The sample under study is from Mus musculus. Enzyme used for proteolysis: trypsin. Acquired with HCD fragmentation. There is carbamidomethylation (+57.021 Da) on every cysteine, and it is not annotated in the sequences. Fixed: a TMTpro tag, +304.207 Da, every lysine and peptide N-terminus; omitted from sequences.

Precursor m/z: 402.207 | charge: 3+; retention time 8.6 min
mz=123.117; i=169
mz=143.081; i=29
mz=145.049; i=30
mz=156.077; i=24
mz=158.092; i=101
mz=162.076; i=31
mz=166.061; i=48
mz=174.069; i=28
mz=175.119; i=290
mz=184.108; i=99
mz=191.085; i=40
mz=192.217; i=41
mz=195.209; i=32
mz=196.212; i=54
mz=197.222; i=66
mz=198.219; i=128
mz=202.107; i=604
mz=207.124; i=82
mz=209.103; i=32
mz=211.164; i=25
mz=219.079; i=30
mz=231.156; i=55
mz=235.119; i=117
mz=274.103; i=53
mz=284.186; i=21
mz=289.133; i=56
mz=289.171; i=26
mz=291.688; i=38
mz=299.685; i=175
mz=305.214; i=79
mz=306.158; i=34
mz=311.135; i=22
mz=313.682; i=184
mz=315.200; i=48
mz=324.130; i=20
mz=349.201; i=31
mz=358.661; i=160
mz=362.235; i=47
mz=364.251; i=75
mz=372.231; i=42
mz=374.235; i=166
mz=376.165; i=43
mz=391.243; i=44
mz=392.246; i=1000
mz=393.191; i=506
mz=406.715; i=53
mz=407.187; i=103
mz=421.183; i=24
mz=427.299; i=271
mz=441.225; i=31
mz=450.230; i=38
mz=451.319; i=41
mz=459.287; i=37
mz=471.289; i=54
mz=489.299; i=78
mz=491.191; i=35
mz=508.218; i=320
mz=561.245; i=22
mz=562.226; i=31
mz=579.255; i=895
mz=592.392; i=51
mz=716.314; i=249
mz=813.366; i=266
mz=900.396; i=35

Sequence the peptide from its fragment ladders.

The precursor appears at m/z 402.207 with charge 3+; its neutral mass is 1203.599 Da.

y series, read from the C-terminus, starting from water plus a proton (19.018):
y1 175.119: +156.101 = R
y2 306.158: +131.039 = M
y3 393.191: +87.033 = S
y4 508.218: +115.027 = D
y5 579.255: +71.037 = A
y6 716.314: +137.059 = H
y7 813.366: +97.052 = P
Remainder from the last y ion to MH+: 391.24 = S with the terminal +304.21

The b series is read from the N-terminus and starts from a proton (1.007):
b1 392.246: +391.239 = S with the terminal +304.21
b2 489.299: +97.053 = P

Assigned peptide SPHADSMR, theoretical mass 1203.599 Da.

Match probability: 99%
Assignments: 392.246 b(1); 579.255 y(5); 393.191 y(3); 508.218 y(4); 175.119 y(1); 813.366 y(7); 716.314 y(6); 313.682 b(3)²⁺; 358.661 y(6)²⁺; 235.119 internal PH; 407.187 y(7)²⁺; 158.092 y(1)-NH3; 207.124 internal PH-CO; 305.214 intact tag; 489.299 b(2); 364.251 a(1); 289.133 y(2)-NH3; 471.289 b(2)-H2O; 406.715 b(5)²⁺; 274.103 internal ADS; 376.165 y(3)-NH3; 191.085 internal SM-CO; 450.230 b(6)²⁺; 491.191 y(4)-NH3; 306.158 y(2); 209.103 internal HA; 562.226 y(5)-NH3; 441.225 b(6)-H2O²⁺; 349.201 b(4)²⁺; 219.079 internal SM; 421.183 internal PHAD; 561.245 y(5)-H2O; 324.130 internal HAD